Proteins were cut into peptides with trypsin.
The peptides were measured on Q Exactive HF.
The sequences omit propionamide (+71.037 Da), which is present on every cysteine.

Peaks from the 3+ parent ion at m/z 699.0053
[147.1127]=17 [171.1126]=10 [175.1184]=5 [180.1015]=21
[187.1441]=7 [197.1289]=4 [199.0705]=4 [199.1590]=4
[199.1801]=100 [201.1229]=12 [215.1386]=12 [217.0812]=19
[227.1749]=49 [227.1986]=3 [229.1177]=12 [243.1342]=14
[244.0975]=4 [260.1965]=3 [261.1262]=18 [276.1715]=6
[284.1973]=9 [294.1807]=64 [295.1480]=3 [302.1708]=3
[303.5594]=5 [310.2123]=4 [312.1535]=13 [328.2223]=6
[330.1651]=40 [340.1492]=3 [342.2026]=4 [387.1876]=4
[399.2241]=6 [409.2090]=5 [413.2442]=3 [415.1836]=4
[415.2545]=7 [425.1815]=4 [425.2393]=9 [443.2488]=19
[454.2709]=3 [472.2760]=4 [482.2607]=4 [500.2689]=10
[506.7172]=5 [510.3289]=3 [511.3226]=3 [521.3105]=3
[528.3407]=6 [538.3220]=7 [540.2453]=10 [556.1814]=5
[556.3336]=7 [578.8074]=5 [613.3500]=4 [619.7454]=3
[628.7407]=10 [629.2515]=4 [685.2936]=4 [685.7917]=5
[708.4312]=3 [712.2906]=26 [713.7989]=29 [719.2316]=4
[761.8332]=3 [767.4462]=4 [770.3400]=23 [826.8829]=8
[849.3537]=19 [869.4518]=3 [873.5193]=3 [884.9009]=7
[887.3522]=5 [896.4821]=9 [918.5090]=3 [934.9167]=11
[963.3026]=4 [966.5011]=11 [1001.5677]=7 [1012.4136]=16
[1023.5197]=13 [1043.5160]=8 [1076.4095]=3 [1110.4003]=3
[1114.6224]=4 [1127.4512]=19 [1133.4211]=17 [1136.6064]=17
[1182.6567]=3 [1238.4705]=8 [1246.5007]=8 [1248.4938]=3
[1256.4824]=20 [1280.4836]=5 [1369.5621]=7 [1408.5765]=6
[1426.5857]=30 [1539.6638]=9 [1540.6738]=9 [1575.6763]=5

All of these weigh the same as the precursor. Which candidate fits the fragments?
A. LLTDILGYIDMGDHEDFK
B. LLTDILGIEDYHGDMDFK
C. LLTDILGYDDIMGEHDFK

B. In terms of matched b and y ions, the counts are 15 for A, 24 for B and 15 for C.

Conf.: very strong
Assigned peaks: {"147.11": "y1", "171.11": "internal LG", "187.14": "internal LT-CO", "197.13": "internal LT-H2O", "199.07": "internal TD-H2O", "199.18": "a2", "201.12": "internal DI-CO", "215.14": "internal LT", "217.08": "internal TD", "227.17": "b2", "229.12": "internal DI", "243.13": "internal IE", "276.17": "y2-H2O", "284.20": "internal ILG", "294.18": "y2", "310.21": "b3-H2O", "312.15": "internal LTD-H2O", "328.22": "b3", "330.17": "internal LTD", "342.20": "internal DIL", "399.22": "internal DILG", "409.21": "y3", "415.18": "internal GIED", "415.25": "a4", "425.18": "y7 2+", "425.24": "b4-H2O", "443.25": "b4", "506.72": "y8 2+", "528.34": "a5", "538.32": "b5-H2O", "540.25": "y4", "556.33": "b5", "619.75": "y10-H2O 2+", "628.74": "y10 2+", "685.29": "y11 2+", "685.79": "y11 2+ iso1", "708.43": "b7-H2O", "712.29": "y6", "713.80": "y12 2+", "761.83": "y13-NH3 2+", "770.34": "y13 2+", "826.88": "y14 2+", "849.35": "y7", "934.92": "y16 2+", "1012.41": "y8", "1110.40": "y9-NH3", "1127.45": "y9", "1238.47": "y10-H2O", "1256.48": "y10", "1369.56": "y11", "1408.58": "y12-H2O", "1426.59": "y12", "1539.66": "y13", "1540.67": "y13 iso1"}